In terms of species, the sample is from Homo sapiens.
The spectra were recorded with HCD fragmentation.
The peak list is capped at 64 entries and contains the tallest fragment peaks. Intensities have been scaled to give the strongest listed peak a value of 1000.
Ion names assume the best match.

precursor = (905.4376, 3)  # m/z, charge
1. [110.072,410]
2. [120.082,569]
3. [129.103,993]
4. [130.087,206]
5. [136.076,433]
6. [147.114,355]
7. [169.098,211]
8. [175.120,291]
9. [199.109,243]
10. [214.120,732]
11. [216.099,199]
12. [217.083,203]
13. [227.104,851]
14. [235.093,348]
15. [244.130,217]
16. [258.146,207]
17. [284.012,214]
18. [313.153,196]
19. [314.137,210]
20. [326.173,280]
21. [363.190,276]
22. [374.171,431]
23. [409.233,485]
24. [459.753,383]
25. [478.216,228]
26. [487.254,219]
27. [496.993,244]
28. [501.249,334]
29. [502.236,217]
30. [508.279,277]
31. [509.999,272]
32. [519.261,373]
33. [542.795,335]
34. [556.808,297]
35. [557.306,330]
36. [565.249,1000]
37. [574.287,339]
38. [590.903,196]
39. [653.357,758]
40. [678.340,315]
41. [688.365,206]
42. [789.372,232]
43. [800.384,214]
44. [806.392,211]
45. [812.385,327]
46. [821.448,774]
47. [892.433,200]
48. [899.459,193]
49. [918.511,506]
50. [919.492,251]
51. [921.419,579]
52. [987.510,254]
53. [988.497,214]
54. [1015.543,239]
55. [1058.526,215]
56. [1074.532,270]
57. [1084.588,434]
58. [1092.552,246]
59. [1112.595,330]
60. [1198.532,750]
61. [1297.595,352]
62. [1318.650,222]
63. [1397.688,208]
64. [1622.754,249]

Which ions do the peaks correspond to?
565.249 = y5, 1198.532 = y10, 214.120 = b2, 921.419 = y8, 120.082 = imm F, 136.076 = imm Y, 374.171 = internal-PEF, 519.261 = b5, 1297.595 = y11, 235.093 = y2, 574.287 = internal-PEFLS, 501.249 = b5-H2O, 678.340 = y6, 326.173 = internal-PEV, 363.190 = y3, 1074.532 = b10-H2O, 1622.754 = y14, 1092.552 = b10, 789.372 = y7-NH3, 478.216 = y4, 1318.650 = b12, 487.254 = internal-PEFL, 502.236 = b5-NH3, 806.392 = y7, 314.137 = internal-SPE, 217.083 = y2-H2O, 892.433 = b8

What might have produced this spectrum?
{"VNFGTPEFLSPEVVNYDQISDKTD": "99%"}

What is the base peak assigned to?
What appears at m/z 565.249 is y5, namely the last 5 residues (SDKTD), charge 1+.